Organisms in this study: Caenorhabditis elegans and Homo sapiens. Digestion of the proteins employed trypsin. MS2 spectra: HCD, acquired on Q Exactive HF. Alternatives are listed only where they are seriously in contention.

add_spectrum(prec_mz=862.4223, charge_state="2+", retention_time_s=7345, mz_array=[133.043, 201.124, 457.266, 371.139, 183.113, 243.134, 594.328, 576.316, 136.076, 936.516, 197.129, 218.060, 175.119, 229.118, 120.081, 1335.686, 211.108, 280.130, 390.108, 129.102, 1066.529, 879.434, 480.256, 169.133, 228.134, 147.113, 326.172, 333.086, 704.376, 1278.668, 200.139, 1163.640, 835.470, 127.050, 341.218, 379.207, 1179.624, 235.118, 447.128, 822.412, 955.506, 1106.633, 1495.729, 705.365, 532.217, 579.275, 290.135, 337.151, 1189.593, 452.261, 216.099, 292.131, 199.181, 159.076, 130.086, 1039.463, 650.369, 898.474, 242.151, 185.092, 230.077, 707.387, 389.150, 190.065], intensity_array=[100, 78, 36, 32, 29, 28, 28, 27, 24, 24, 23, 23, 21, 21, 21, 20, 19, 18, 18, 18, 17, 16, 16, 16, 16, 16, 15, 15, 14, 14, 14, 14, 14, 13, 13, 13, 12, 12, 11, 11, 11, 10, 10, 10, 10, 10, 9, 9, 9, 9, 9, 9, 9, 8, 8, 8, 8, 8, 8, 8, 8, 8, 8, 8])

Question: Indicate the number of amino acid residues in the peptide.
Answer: Peptide length = 16 residues.

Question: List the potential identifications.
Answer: EVC[Carbamidomethyl]GN[Deamidated]GGLTLQHPVEL [almost certain]

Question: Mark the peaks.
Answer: 133.043: imm C(cam); 201.124: a2; 457.266: y4; 371.139: b3-H2O; 243.134: y2-H2O; 594.328: y5; 576.316: y5-H2O; 936.516: y8; 229.118: b2; 1335.686: y13; 211.108: b2-H2O; 390.108: int C[Carbamidomethyl]GN[Deamidated]G; 480.256: int TLQH; 228.134: int GGL; 326.172: int PVE; 333.086: int C[Carbamidomethyl]GN[Deamidated]; 704.376: y6-H2O; 1278.668: y12; 1163.640: y11; 835.470: y7; 379.207: int LQH; 1106.633: y10; 1495.729: y14; 705.365: y6-NH3; 230.077: int GN[Deamidated]G; 389.150: b3

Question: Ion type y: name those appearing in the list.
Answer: y4, y5, y7, y8, y10, y11, y12, y13 and y14.

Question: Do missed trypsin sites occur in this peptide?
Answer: No missed sites.

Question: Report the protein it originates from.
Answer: Very long-chain specific acyl-CoA dehydrogenase, mitochondrial (acdh-12, Q19057, Caenorhabditis elegans), residues 598 to 613.